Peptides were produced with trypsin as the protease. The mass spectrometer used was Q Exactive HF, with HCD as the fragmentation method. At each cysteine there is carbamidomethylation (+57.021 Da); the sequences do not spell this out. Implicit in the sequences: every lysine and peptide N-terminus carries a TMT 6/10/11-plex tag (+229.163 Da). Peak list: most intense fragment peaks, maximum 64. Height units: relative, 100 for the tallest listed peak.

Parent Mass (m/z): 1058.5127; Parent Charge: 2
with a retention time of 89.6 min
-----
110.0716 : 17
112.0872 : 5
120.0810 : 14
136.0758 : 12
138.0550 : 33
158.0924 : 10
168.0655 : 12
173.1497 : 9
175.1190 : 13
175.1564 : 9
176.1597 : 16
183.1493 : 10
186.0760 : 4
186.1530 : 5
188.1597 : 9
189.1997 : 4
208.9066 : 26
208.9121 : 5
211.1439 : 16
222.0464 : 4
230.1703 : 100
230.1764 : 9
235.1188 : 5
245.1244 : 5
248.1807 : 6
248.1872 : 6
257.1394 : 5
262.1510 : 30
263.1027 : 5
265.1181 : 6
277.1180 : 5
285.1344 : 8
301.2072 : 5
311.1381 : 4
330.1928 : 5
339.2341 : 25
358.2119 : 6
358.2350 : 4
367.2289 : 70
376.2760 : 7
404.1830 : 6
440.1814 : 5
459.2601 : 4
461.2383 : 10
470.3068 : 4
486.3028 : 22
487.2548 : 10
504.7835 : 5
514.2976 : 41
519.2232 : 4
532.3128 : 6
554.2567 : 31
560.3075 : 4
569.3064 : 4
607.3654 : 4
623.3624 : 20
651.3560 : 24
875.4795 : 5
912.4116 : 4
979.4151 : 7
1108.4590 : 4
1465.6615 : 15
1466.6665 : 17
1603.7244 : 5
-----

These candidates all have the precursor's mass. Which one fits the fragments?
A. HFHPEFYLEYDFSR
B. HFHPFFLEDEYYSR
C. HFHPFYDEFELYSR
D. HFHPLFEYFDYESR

Answer: D
Series b and y, matched ions: 6 for A, 6 for B, 6 for C and 10 for D.

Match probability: 99%
Annotated peaks: 110.0716 imm. H; 112.0872 imm. R-NH3; 120.0810 imm. F; 136.0758 imm. Y; 158.0924 y1-NH3; 175.1190 y1; 183.1493 internal PL-CO; 211.1439 internal PL; 230.1703 tag ion; 235.1188 internal HP; 245.1244 y2-NH3; 257.1394 internal FH-CO; 262.1510 y2; 263.1027 internal FD; 277.1180 internal FE; 285.1344 internal FH; 311.1381 internal YF; 339.2341 a1; 358.2119 internal PLF; 367.2289 b1; 440.1814 internal FEY; 486.3028 a2; 487.2548 internal PLFE; 514.2976 b2; 554.2567 y4; 569.3064 b7^2; 623.3624 a3; 651.3560 b3; 979.4151 y7; 1108.4590 y8; 1465.6615 y11; 1466.6665 y11 13C